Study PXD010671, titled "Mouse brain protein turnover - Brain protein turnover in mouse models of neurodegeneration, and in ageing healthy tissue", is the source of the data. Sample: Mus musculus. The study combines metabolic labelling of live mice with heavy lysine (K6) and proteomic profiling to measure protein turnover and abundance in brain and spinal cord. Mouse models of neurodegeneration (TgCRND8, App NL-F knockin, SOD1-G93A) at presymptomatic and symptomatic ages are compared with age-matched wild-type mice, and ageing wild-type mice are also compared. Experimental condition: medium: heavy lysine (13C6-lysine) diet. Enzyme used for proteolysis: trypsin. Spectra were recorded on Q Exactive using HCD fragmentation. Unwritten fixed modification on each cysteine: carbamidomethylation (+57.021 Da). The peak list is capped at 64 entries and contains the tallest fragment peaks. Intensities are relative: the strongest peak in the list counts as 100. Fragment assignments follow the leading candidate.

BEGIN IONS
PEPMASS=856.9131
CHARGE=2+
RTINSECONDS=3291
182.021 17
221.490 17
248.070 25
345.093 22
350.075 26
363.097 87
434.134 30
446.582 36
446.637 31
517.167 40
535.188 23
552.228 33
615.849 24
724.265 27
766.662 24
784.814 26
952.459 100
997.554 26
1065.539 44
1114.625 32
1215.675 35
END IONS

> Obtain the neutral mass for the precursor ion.
Using (m/z − 1.00728) × 2, the mass is 1711.812 Da.

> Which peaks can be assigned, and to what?
552.228 -> y4; 952.459 -> y8; 1065.539 -> y9 +L; 248.070 -> b2 +CS; 363.097 -> b3 +D; 434.134 -> b4 +A; 535.188 -> b5 +T; 1215.675 -> y11-CH4SO; 345.093 -> b3-H2O; 517.167 -> b5-H2O

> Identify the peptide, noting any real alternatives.
CSDATLLSSLLEEM[Oxidation]K
Confidence: very high

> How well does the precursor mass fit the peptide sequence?
The expected m/z is 856.9077, making the error +6.3 ppm.